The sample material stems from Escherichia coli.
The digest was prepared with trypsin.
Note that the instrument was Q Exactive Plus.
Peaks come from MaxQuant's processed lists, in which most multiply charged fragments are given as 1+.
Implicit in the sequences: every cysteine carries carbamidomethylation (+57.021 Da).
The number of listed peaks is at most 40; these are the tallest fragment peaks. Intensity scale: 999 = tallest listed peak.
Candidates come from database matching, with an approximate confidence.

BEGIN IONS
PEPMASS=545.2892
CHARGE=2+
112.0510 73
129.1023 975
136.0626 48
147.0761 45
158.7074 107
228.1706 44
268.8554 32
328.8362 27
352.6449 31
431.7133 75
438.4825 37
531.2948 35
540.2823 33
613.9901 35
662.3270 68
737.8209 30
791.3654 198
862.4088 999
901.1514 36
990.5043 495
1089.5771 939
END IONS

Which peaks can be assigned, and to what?
y4 at 531.2948 | y5 +M at 662.3270 | y6 +E at 791.3654 | y7 +A at 862.4088 | y7^2 at 431.7133 | y8 +K at 990.5043 | b2 +VK at 228.1706 | prec at 1089.5771

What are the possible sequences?
VKAEMENLR, 99%